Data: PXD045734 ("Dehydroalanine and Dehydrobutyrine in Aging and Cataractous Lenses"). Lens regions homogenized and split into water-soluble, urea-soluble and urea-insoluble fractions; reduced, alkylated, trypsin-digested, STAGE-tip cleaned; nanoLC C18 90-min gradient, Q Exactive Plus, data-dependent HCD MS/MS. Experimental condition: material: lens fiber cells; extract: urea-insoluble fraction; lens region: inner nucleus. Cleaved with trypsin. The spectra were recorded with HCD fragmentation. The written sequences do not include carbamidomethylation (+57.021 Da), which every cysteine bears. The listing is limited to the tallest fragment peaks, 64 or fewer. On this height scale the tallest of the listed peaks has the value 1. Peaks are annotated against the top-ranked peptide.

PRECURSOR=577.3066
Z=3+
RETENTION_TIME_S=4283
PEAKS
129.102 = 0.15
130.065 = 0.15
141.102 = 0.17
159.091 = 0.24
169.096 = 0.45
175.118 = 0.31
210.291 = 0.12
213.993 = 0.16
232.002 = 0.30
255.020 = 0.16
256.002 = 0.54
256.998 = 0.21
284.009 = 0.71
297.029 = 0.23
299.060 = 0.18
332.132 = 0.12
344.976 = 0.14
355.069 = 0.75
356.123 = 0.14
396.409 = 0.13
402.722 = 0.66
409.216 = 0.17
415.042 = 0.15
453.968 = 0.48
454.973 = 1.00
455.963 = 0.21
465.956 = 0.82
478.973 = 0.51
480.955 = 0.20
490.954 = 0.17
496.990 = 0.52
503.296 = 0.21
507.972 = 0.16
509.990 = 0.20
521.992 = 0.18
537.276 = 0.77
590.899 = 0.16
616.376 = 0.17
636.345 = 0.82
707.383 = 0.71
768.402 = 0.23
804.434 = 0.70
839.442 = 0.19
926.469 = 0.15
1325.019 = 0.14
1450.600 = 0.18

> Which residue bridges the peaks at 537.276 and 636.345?
The match is valine (V): gap 99.069, residue mass 99.068.

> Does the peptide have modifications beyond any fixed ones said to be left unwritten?
No modifications to list.

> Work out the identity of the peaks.
| m/z | ion |
|---|---|
| 175.118 | y1 |
| 409.216 | y3 |
| 537.276 | y4 |
| 636.345 | y5 |
| 707.383 | y6 |
| 804.434 | y7 |
| 402.722 | y7 2+ |
| 768.402 | b7 |
| 839.442 | b8 |
| 926.469 | b9 |
| 159.091 | imm. W |

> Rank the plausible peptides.
#1 KPIDWGAASPAVQSFR | 0.99

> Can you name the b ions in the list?
b7, b8 and b9.

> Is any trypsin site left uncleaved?
The peptide contains none.